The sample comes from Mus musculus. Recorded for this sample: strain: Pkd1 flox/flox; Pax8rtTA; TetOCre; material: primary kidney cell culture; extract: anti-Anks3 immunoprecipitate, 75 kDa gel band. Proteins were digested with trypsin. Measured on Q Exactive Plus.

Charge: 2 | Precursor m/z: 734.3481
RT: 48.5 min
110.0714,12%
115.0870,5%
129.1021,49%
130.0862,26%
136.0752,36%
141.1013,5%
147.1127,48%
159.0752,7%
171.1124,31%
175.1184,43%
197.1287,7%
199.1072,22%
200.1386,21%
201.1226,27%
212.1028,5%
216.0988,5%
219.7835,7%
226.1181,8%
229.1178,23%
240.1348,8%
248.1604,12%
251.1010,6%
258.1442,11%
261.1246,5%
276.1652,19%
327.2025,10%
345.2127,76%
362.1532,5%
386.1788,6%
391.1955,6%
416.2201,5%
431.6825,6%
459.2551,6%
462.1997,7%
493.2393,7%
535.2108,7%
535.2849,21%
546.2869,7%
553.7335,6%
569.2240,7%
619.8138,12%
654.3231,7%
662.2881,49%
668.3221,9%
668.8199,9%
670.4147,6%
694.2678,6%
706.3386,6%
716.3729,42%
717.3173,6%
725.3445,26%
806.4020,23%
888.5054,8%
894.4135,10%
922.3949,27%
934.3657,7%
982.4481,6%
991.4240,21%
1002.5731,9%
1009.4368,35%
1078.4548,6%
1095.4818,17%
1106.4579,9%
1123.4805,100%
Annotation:
ion	m/z
y1+	147.1127
y2+	248.1604
y3+	345.2127
y4+	459.2551
y5+	546.2869
y7+	806.4020
y10++	619.8138
b4+	386.1788
b6+	662.2881
b9+	1009.4368
b10+	1123.4805
y1-H2O+	129.1021
y1-NH3+	130.0862
y3-H2O+	327.2025
y11-H2O++	668.3221
b9-H2O+	991.4240
b10-NH3+	1106.4579
b10-NH3++	553.7335
a10+	1095.4818
prec-H2O++	725.3445
int PT-CO	171.1124
int PT	199.1072
int NP	212.1028
int YS	251.1010
int PY	261.1246
int PYSN	462.1997
Imm-Y	136.0752
y11-H2O++ isotope	668.8199
Assignment: GGN(deam)RFEPYSNPTK
How sure: high, 95%
Chemical formula: C64H94N18O22 | Calculated mass: 1466.6790 Da | Mass error: +1.8 ppm | Explained intensity: 61% | Cleavages seen: 8 of 12 | Source protein: Heterogeneous nuclear ribonucleoprotein M (Hnrnpm, Q9D0E1) | Location: 56-68 | Species: Mus musculus | Residues whose order the peaks leave open: G1-N3, F5-E6, P7-Y8